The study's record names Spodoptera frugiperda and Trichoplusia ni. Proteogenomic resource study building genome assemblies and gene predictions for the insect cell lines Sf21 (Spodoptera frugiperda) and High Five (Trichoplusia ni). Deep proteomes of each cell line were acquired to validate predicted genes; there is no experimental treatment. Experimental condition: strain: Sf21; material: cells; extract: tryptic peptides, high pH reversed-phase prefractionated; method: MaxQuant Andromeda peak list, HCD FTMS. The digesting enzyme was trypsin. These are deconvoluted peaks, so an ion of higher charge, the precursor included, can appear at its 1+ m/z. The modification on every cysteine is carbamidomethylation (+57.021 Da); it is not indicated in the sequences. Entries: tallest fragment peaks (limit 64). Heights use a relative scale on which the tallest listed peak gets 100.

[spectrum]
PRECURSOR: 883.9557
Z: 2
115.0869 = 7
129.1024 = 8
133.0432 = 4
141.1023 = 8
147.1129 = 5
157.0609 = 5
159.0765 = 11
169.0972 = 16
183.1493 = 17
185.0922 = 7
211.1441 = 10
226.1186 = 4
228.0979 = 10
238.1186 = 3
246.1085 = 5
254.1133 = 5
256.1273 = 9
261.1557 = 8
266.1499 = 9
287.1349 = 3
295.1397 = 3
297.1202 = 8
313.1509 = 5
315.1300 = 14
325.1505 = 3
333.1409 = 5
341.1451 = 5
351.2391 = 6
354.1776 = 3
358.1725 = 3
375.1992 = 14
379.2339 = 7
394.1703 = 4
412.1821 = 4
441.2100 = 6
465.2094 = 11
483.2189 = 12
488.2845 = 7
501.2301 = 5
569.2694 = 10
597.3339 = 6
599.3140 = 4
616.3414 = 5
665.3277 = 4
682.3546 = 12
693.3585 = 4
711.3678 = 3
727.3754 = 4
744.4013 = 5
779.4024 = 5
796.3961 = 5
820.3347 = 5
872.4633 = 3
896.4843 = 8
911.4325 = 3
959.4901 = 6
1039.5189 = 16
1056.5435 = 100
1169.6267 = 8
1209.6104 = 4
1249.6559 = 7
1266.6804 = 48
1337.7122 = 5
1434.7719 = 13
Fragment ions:
1056.5435 → y9+
1266.6804 → y11+
183.1493 → internal PL-CO
1039.5189 → y9-NH3+
169.0972 → internal PA
315.1300 → b4-H2O+
375.1992 → y3+
1434.7719 → y13+
483.2189 → b6-H2O+
682.3546 → internal PSQQQI
159.0765 → b2+
569.2694 → internal PSQQQ
211.1441 → internal PL
228.0979 → b3-H2O+
256.1273 → internal SPA
266.1499 → internal PAP
261.1557 → y2+
129.1024 → y1-H2O+
141.1023 → internal PA-CO
1169.6267 → y10+
488.2845 → y4+
379.2339 → internal PAPL
1249.6559 → y11-NH3+
185.0922 → internal SP
441.2100 → internal PSQQ
959.4901 → y8+
246.1085 → b3+
616.3414 → y5+
1337.7122 → y12+
744.4013 → y6+
333.1409 → b4+
501.2301 → b6+
313.1509 → internal PSQ
147.1129 → y1+
599.3140 → y5-NH3+
727.3754 → y6-NH3+
412.1821 → b5-H2O+
693.3585 → b8-H2O+
872.4633 → y7+
358.1725 → y3-NH3+
711.3678 → b8+
295.1397 → internal PSQ-H2O
238.1186 → internal SPA-H2O
Peptide call: TGSSPAPLPSQQQINNK (0.99)
Modifications: none | Formula: C74H123N23O27 | Calculated mass: 1765.8959 Da | Error: +0.5 ppm | Explained intensity: 81% | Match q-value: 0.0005 | Order not fixed by the main ion series: T1-G2